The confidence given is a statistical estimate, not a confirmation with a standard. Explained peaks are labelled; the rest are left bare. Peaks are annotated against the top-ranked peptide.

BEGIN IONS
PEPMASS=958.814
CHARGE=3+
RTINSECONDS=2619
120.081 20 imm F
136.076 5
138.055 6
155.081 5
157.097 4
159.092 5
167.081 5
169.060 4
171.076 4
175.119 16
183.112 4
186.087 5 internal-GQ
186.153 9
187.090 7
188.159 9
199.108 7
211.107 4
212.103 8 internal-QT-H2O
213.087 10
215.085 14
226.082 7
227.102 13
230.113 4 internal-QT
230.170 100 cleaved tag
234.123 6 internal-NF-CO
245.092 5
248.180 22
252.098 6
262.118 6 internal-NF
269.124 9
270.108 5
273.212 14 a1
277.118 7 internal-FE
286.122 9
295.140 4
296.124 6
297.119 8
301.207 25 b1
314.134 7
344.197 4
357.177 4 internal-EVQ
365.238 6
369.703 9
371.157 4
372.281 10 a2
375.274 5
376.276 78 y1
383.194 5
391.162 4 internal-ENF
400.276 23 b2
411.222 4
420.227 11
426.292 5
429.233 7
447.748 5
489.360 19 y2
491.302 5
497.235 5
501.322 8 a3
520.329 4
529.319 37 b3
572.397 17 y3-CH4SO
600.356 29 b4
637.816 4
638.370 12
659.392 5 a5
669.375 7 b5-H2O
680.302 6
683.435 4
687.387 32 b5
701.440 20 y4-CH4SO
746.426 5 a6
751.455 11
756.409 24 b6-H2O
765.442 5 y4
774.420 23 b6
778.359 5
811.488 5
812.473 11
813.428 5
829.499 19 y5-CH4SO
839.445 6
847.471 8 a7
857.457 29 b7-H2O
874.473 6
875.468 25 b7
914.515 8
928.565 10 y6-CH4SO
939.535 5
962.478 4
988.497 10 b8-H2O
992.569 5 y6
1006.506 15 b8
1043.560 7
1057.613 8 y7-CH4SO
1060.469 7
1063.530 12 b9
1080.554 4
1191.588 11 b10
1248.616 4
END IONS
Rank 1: [+229.1629]-AVEASSTMGQTAENFEVQEM[+15.9949]LK[+229.1629]
Estimated confidence: almost certain
Modifications: a TMT 6/10/11-plex tag on the N-terminus, oxidation on M20 and a TMT 6/10/11-plex tag on K22
Theoretical neutral mass: 2873.4193 Da
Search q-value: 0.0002
Protein match: Sperm antigen with calponin homology and coiled-coil domains 1 (Specc1, A0A0G2K5D7)
Taxon: Rattus norvegicus
Precursor neutral mass: 2873.420 Da
Stretches of unproven order: T11-E16, V17-Q18, E19-M20

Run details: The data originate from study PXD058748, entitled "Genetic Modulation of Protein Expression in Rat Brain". Species sampled: Rattus norvegicus. Recorded for this sample: material: whole brain. The protein sample was treated with trypsin for digestion. The instrument was Orbitrap Fusion, and the fragmentation method was HCD.